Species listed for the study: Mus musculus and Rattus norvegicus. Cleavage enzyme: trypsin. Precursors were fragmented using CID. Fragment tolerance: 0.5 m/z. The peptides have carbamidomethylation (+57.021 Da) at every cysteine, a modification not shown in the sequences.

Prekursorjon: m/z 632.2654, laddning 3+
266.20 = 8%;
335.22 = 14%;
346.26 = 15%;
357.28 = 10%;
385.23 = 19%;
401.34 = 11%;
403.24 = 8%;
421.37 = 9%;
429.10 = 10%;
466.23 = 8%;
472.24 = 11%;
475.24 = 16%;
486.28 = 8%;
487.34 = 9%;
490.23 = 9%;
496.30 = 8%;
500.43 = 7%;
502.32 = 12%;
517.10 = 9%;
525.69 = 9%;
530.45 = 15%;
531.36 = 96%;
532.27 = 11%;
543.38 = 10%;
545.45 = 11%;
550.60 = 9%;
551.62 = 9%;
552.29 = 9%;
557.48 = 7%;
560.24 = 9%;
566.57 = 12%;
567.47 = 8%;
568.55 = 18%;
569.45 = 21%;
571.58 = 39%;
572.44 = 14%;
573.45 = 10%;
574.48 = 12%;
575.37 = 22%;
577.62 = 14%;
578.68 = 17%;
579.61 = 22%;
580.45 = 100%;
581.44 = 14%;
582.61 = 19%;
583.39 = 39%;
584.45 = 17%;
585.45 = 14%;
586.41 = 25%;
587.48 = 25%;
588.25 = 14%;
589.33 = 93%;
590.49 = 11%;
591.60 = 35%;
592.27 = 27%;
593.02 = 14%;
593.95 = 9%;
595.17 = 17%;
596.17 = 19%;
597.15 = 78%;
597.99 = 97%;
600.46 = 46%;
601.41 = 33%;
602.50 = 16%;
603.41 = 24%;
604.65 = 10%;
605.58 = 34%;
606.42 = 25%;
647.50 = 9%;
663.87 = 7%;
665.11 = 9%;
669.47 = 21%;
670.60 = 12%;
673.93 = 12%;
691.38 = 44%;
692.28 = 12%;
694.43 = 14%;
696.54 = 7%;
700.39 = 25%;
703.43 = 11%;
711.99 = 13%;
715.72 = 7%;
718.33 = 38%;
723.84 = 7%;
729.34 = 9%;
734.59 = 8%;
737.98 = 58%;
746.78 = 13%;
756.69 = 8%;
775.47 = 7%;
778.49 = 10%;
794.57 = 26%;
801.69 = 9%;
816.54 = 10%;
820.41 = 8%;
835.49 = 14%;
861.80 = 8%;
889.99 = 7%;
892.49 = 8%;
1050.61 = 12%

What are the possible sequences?
* ECISEVGGNGGGSCPVCR, probability 0.99

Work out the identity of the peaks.
y2 at 335.22, y4 at 531.36, y5 at 691.38, y6 at 778.49, y7 at 835.49, y8 at 892.49, y9++ at 475.24, y12++ at 589.33, y14++ at 703.43, y15++ at 746.78, b3 at 403.24, b4 at 490.23, b6 at 718.33, b7 at 775.47, b10++ at 502.32, y9-H2O++ at 466.23, b3-H2O at 385.23, b4-H2O at 472.24, b6-H2O at 700.39, y5 isotope at 692.28

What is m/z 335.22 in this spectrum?
The peak at m/z 335.22 comes from y2, that is, the last 2 residues (CR), charge 1+.

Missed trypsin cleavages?
None present.

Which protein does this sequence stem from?
E3 ubiquitin-protein ligase TRIM21 (Trim21, D4ACF2, Rattus norvegicus), residues 42 to 59 (shared; other genes: 1).